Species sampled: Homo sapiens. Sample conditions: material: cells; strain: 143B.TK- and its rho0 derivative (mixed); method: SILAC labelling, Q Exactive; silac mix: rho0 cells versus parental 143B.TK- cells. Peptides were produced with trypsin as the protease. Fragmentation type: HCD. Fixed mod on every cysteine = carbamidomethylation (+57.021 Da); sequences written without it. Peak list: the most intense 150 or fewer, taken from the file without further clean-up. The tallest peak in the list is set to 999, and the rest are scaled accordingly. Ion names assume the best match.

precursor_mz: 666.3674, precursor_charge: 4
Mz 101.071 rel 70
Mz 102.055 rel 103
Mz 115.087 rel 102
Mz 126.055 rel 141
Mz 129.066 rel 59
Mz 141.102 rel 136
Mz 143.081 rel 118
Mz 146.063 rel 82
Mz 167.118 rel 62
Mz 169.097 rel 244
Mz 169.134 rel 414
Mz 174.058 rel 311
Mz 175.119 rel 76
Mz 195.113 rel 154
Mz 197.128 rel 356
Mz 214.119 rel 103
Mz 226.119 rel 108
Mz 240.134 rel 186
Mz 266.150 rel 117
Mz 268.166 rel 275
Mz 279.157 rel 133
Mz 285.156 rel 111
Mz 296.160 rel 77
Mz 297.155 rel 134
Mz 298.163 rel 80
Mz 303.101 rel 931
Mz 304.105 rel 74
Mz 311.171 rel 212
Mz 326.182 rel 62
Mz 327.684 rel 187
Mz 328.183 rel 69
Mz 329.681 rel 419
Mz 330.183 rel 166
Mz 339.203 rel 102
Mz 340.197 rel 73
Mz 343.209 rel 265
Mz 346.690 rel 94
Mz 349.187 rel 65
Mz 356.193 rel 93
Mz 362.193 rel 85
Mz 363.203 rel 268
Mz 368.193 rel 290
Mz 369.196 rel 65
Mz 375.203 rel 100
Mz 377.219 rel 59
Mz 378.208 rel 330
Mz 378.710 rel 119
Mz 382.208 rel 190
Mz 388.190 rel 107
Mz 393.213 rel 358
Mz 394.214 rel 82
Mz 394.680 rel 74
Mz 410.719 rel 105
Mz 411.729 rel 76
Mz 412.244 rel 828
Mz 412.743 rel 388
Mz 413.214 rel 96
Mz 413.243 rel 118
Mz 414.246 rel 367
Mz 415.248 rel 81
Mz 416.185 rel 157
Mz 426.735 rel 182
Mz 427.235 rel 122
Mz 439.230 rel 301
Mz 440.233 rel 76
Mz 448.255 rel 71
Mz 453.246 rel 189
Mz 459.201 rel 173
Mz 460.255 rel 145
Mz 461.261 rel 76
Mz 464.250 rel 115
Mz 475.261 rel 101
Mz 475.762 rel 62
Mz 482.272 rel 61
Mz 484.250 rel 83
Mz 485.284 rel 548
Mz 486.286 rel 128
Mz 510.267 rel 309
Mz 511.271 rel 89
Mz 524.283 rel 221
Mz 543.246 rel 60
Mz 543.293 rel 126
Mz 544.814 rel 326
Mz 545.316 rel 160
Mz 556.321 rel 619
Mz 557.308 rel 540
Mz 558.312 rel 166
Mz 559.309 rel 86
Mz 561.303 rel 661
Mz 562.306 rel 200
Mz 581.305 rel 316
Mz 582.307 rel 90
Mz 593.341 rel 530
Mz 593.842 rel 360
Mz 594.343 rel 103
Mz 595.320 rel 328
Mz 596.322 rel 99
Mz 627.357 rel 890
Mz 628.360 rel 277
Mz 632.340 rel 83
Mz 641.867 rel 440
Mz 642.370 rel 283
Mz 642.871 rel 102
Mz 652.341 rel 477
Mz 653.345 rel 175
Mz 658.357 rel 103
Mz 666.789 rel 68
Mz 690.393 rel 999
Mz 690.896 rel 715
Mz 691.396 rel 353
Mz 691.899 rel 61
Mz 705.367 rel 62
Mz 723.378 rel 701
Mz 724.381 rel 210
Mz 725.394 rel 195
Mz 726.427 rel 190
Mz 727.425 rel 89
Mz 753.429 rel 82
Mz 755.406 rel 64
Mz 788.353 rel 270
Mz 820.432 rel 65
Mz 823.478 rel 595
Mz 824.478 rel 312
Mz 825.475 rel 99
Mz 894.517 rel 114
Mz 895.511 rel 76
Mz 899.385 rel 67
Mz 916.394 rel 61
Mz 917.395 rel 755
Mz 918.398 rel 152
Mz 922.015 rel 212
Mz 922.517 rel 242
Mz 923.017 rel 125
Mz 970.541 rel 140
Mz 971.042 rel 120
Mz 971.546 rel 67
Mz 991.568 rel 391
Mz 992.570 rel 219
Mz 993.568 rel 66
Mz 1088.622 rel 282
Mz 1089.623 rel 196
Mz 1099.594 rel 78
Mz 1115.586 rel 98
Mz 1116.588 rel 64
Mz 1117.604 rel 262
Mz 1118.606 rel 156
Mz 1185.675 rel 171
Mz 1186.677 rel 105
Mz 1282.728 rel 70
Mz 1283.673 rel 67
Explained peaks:
* 690.393 = y15++
* 627.357 = y7
* 412.244 = y9++
* 690.896 = y15++ isotope
* 723.378 = b10
* 561.303 = int(PPPTPA)
* 556.321 = y6
* 823.478 = y9
* 485.284 = y5
* 557.308 = int(PAPPPP)
* 593.341 = y13++
* 652.341 = b9
* 641.867 = y14++
* 169.134 = int(PV-CO)
* 991.568 = y11
* 412.743 = y9++ isotope
* 414.246 = y4
* 593.842 = y13++ isotope
* 393.213 = int(PPPT)
* 197.128 = int(PV)
* 691.396 = y15++ 2nd isotope
* 544.814 = y12++
* 581.305 = b8
* 824.478 = y9 isotope
* 510.267 = b7
* 439.230 = b6
* 368.193 = b5
* 642.370 = y14++ isotope
* 1088.622 = y12
* 628.360 = y7 isotope
* 268.166 = int(APV)
* 363.203 = int(APPP)
* 343.209 = y3
* 169.097 = int(AP)
* 922.517 = y20++ isotope
* 992.570 = y11 isotope
* 311.171 = int(APAA)
* 922.015 = y20++
* 724.381 = b10 isotope
* 562.306 = int(PPPTPA) isotope
* 1089.623 = y12 isotope
* 382.208 = int(PAAAA)
* 726.427 = y8
* 453.246 = int(PAAAAA)
* 240.134 = int(APA)
* 653.345 = b9 isotope
* 1185.675 = y13
* 558.312 = int(PAPPPP) isotope
* 545.316 = y12++ isotope
* 195.113 = int(PP)
* 460.255 = int(PAPPP)
* 970.541 = y21++
* 141.102 = int(AP-CO)
* 297.155 = b4
* 486.286 = y5 isotope
* 923.017 = y20++ 2nd isotope
* 971.042 = y21++ isotope
* 413.243 = y9++ 2nd isotope
* 143.081 = int(AA)
* 266.150 = int(APP)
* 464.250 = int(PPTPA)
* 894.517 = y10
* 285.156 = int(AAAA)
* 226.119 = b3
* 1186.677 = y13 isotope
* 594.343 = y13++ 2nd isotope
* 214.119 = int(AAA)
* 642.871 = y14++ 2nd isotope
* 115.087 = int(AA-CO)
* 339.203 = int(APVA)
* 825.475 = y9 2nd isotope
* 1115.586 = b14
* 582.307 = b8 isotope
* 511.271 = b7 isotope
* 727.425 = y8 isotope
* 394.214 = int(PPPT) isotope
* 415.248 = y4 isotope
* 296.160 = int(PPT)
* 440.233 = b6 isotope
* 175.119 = y1
* 461.261 = int(PAPPP) isotope
* 340.197 = a5
* 101.071 = a2
* 1282.728 = y14
* 971.546 = y21++ 2nd isotope
* 1283.673 = b16
* 993.568 = y11 2nd isotope
* 820.432 = b11
* 369.196 = b5 isotope
* 1116.588 = b14 isotope
* 705.367 = b10-H2O
* 167.118 = int(PP-CO)
* 326.182 = y3-NH3
* 482.272 = a7
* 691.899 = y15++ 3rd isotope
* 129.066 = b2
Peptide call: GAPAAAAAAAPPPTPAPPPPPAPVAAAAPAR
Confidence: 99%
Mass error: +0.5 ppm
Taxon: Homo sapiens
Neutral mass: 2661.440 Da